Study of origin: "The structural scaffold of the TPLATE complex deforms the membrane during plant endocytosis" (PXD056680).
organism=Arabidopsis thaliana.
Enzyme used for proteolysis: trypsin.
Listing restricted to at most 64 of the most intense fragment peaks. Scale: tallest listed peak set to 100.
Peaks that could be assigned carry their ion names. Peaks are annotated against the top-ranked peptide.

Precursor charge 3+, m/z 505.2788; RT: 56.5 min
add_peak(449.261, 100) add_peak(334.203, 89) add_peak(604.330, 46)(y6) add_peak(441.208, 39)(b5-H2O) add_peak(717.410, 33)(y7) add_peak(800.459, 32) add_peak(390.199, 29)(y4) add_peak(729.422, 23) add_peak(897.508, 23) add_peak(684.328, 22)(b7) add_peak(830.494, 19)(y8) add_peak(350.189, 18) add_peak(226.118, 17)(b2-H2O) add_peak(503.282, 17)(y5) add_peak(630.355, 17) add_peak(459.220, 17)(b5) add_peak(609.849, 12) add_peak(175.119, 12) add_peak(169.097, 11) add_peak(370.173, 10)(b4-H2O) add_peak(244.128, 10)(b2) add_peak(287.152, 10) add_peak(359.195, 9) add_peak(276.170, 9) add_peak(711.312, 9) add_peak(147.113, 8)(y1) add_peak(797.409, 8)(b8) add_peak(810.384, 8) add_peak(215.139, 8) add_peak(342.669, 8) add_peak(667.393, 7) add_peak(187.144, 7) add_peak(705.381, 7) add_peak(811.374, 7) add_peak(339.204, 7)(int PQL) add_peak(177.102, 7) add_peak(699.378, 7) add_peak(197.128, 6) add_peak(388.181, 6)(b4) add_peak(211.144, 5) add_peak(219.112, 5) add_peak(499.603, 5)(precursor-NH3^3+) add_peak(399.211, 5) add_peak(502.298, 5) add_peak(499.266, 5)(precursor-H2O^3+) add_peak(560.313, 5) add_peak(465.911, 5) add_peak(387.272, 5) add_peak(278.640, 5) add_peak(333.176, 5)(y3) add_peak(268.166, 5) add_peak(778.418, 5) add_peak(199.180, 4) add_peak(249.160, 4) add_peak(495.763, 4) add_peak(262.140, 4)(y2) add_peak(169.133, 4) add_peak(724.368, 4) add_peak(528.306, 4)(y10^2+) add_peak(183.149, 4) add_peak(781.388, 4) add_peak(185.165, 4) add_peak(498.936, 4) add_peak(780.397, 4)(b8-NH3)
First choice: (cam)-VSGSAPQLITIGADK, moderate
Observed mass: 1512.815 Da